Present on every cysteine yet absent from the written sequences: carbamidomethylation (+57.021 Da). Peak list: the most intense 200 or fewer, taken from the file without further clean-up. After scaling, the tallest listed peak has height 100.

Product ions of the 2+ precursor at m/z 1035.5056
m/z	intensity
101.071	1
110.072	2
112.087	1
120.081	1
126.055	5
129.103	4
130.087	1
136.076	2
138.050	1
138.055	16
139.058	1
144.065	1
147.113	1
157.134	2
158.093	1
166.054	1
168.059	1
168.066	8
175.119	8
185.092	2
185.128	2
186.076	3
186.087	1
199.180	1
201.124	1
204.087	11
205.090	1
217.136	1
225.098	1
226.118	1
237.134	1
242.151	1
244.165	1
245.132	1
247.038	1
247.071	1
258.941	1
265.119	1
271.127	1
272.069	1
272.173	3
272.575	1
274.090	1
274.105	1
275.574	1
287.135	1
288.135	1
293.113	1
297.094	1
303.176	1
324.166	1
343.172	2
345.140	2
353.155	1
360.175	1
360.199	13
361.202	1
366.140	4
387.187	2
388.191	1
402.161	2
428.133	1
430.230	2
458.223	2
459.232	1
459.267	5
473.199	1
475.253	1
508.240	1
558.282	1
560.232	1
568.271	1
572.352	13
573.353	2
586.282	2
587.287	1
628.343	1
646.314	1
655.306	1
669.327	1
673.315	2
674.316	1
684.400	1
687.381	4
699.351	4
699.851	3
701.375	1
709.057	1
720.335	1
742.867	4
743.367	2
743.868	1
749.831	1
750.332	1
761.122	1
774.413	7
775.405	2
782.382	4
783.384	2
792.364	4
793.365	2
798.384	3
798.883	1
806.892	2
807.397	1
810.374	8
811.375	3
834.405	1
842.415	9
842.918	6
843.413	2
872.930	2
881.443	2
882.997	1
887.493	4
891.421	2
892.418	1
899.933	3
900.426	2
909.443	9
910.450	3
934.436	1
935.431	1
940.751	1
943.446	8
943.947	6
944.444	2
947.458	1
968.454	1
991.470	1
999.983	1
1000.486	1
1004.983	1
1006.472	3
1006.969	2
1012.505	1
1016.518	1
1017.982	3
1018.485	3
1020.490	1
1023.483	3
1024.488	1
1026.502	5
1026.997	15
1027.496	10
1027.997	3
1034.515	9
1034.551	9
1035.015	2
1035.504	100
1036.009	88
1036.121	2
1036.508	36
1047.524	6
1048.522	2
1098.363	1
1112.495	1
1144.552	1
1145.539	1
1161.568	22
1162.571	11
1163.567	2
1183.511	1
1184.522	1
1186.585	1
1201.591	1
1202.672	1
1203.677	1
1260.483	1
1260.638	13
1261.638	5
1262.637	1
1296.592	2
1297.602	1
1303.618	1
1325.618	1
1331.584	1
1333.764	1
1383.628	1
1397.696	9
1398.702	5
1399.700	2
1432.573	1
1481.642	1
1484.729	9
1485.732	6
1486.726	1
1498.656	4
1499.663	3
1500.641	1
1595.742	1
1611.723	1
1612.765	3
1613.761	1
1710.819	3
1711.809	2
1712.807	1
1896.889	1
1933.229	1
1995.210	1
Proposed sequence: ALSDAQSHVNCLSDLVGQR
Confidence: 0.99
PTMs: only the fixed ones | Monoisotopic mass: 2068.9960 Da | Share of listed intensity explained: 79% | Taxon: Homo sapiens | Observed mass: 2068.997 Da
Labelled peaks: Q immonium = 101.071 | H immonium = 110.072 | R-NH3 immonium = 112.087 | a2 = 157.134 | y1-NH3 = 158.093 | y1 = 175.119 | b2 = 185.128 | int(GQ) = 186.087 | int(LS) = 201.124 | int(SH) = 225.098 | int(HV) = 237.134 | a3 = 244.165 | int(SDA) = 274.105 | int(AQS) = 287.135 | y2 = 303.176 | int(SHV) = 324.166 | y3-NH3 = 343.172 | int(QSH) = 353.155 | y3 = 360.199 | y3+i = 361.202 | b4 = 387.187 | b4+i = 388.191 | int(SDAQ) = 402.161 | a5 = 430.230 | b5 = 458.223 | y4 = 459.267 | b6-H2O = 568.271 | y5 = 572.352 | y5+i = 573.353 | b6 = 586.282 | b6+i = 587.287 | b7-H2O = 655.306 | b7 = 673.315 | b7+i = 674.316 | y6 = 687.381 | y12(2+) = 699.351 | y12(2+)+i = 699.851 | y13(2+) = 742.867 | y13(2+)+i = 743.367 | y13(2+)+2i = 743.868 | b14(2+) = 749.831 | b14(2+)+i = 750.332 | y7 = 774.413 | a8 = 782.382 | a8+i = 783.384 | b8-H2O = 792.364 | b8-H2O+i = 793.365 | y14-NH3(2+) = 798.384 | y14-NH3(2+)+i = 798.883 | y14(2+) = 806.892 | y14(2+)+i = 807.397 | b8 = 810.374 | b8+i = 811.375 | y15(2+) = 842.415 | y15(2+)+i = 842.918 | y15(2+)+2i = 843.413 | a9 = 881.443 | y8 = 887.493 | y16(2+) = 899.933 | b9 = 909.443 | b9+i = 910.450 | y17-H2O(2+) = 934.436 | y17(2+) = 943.446 | y17(2+)+i = 943.947 | y17(2+)+2i = 944.444 | y18-NH3(2+) = 991.470 | y18(2+) = 999.983 | y18(2+)+i = 1000.486 | b10 = 1023.483 | b10+i = 1024.488 | parent-H2O(2+) = 1026.502 | parent-NH3(2+) = 1026.997 | parent-NH3(2+)+i = 1027.496 | parent-NH3(2+)+2i = 1027.997 | parent(2+) = 1035.504 | parent(2+)+i = 1036.009 | parent(2+)+2i = 1036.508 | y9 = 1047.524 | y9+i = 1048.522 | y10 = 1161.568 | y10+i = 1162.571 | y10+2i = 1163.567 | b11 = 1183.511 | b11+i = 1184.522 | y11 = 1260.638 | y11+i = 1261.638 | y11+2i = 1262.637 | b12 = 1296.592 | b12+i = 1297.602 | b13 = 1383.628 | y12 = 1397.696 | y12+i = 1398.702 | y12+2i = 1399.700 | b14-NH3 = 1481.642 | y13 = 1484.729 | y13+i = 1485.732 | y13+2i = 1486.726 | b14 = 1498.656 | b14+i = 1499.663 | b16 = 1710.819 | b16+i = 1711.809 | b16+2i = 1712.807

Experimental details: Species sampled: Homo sapiens. The sample: material: kidney tissue; method: LC-MS/MS, Q Exactive HF. Digested with trypsin. Peptides were fragmented with HCD.